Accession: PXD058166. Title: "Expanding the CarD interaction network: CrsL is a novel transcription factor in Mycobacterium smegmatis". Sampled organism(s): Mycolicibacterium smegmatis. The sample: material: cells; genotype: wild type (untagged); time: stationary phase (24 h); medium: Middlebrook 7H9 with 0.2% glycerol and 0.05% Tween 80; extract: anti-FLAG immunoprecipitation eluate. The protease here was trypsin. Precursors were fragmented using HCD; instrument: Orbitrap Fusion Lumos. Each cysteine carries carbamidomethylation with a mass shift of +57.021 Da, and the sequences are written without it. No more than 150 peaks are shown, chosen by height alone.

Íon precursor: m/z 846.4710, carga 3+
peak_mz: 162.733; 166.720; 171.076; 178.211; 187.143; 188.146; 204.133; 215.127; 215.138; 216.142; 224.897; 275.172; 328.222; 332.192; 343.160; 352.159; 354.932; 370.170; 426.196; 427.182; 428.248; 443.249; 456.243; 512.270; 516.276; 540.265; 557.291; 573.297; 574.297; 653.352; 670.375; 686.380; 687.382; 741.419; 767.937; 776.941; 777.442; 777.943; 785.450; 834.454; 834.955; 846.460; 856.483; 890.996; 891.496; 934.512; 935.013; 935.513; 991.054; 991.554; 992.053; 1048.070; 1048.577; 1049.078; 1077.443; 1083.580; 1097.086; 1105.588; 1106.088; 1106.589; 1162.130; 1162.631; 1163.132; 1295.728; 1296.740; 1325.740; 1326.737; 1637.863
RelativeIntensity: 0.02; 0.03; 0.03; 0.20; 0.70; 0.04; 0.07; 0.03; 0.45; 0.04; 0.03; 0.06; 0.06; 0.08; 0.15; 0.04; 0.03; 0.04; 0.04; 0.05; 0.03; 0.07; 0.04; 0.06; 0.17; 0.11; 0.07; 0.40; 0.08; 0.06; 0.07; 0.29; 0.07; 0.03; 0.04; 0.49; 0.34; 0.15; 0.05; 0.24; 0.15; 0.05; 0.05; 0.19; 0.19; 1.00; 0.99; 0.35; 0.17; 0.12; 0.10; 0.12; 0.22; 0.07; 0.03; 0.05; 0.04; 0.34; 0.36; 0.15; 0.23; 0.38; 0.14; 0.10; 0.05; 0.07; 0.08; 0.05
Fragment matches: 187.143 (a2), 188.146 (a2 isotope), 204.133 (y2), 215.138 (b2), 216.142 (b2 isotope), 275.172 (y3), 328.222 (b3), 332.192 (y4), 343.160 (LDN internal), 370.170 (PSGAG internal), 428.248 (NISI internal), 443.249 (b4), 456.243 (LLDN internal), 516.276 (y6), 540.265 (b5-NH3), 557.291 (b5), 573.297 (y7), 574.297 (y7 isotope), 653.352 (b6-NH3), 670.375 (b6), 686.380 (y8), 687.382 (y8 isotope), 741.419 (y16++), 767.937 (y17-H2O++), 776.941 (y17++), 777.442 (y17++ isotope), 777.943 (y17++ 2nd isotope), 785.450 (y9), 834.454 (y18++), 834.955 (y18++ isotope), 846.460 (prec+++), 856.483 (y10), 890.996 (y19++), 891.496 (y19++ isotope), 934.512 (y20++), 935.013 (y20++ isotope), 935.513 (y20++ 2nd isotope), 991.054 (y21++), 991.554 (y21++ isotope), 992.053 (y21++ 2nd isotope), 1048.070 (y22++), 1048.577 (y22++ isotope), 1049.078 (y22++ 2nd isotope), 1105.588 (y23++), 1106.088 (y23++ isotope), 1106.589 (y23++ 2nd isotope), 1162.130 (y24++), 1162.631 (y24++ isotope), 1163.132 (y24++ 2nd isotope), 1325.740 (y15), 1326.737 (y15 isotope)
Likeliest peptide: TLLDNISIDARPGTLTAVIGPSGAGK
Match confidence: almost certain, 99%
PTMs: none | Chemical formula: C110H189N31O37 | Error: +2.0 ppm | Bond coverage: 18 of 25 | Precursor neutral mass: 2536.391 Da | Order not shown by the fragments: T1-L2, P12-T16, P21-S22, G25-K26